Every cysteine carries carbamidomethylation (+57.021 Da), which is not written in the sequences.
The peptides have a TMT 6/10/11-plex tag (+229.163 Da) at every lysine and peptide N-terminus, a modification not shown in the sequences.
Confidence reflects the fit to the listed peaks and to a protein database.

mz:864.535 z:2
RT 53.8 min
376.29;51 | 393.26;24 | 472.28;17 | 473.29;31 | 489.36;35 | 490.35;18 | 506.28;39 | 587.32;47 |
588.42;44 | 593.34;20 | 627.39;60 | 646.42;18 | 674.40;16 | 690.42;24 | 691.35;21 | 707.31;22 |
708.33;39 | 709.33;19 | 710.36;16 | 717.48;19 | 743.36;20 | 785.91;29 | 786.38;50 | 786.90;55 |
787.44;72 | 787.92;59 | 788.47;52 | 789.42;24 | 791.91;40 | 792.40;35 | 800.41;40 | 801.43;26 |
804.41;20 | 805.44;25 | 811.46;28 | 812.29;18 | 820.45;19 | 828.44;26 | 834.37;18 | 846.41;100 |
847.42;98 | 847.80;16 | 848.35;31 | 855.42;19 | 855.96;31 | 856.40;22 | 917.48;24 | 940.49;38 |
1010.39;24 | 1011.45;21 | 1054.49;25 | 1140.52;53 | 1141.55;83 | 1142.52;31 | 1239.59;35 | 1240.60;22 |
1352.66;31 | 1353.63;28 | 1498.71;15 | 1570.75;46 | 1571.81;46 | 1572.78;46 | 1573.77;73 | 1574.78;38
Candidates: {"KSHEAEVLK": "firm, 99%"}
Elemental formula: C69[13C]12H137N16[15N]3O21 | Monoisotopic mass: 1727.0550 Da | Matched intensity: 36% | Bonds covered: 8 of 8 | Observed mass: 1727.055 Da | Residues whose order the peaks leave open: none
Fragment assignments:
376.29;51 "y1" | 393.26;24 "none" | 472.28;17 "y2-NH3" | 473.29;31 "none" | 489.36;35 "y2" | 490.35;18 "none" | 506.28;39 "b5++" | 587.32;47 "b1" |
588.42;44 "y3" | 593.34;20 "none" | 627.39;60 "none" | 646.42;18 "a2" | 674.40;16 "b2" | 690.42;24 "none" | 691.35;21 "none" | 707.31;22 "none" |
708.33;39 "none" | 709.33;19 "none" | 710.36;16 "none" | 717.48;19 "y4" | 743.36;20 "none" | 785.91;29 "none" | 786.38;50 "none" | 786.90;55 "none" |
787.44;72 "none" | 787.92;59 "none" | 788.47;52 "y5" | 789.42;24 "y5 iso1" | 791.91;40 "none" | 792.40;35 "none" | 800.41;40 "none" | 801.43;26 "none" |
804.41;20 "none" | 805.44;25 "none" | 811.46;28 "b3" | 812.29;18 "b3 iso1" | 820.45;19 "none" | 828.44;26 "none" | 834.37;18 "none" | 846.41;100 "none" |
847.42;98 "none" | 847.80;16 "none" | 848.35;31 "none" | 855.42;19 "parent-H2O++" | 855.96;31 "none" | 856.40;22 "none" | 917.48;24 "y6" | 940.49;38 "b4" |
1010.39;24 "none" | 1011.45;21 "none" | 1054.49;25 "y7" | 1140.52;53 "b6" | 1141.55;83 "y8" | 1142.52;31 "y8 iso1" | 1239.59;35 "b7" | 1240.60;22 "b7 iso1" |
1352.66;31 "b8" | 1353.63;28 "b8 iso1" | 1498.71;15 "none" | 1570.75;46 "none" | 1571.81;46 "none" | 1572.78;46 "none" | 1573.77;73 "none" | 1574.78;38 "none"

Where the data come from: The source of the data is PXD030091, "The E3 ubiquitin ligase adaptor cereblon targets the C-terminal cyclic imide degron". The study covers Homo sapiens and Bos taurus. Sample details: strain: HEK293T; material: cells. enzyme=trypsin. Fragment spectra were generated by CID and measured on Orbitrap Fusion Lumos. Fragment masses are of low resolution, good to about 0.5 m/z.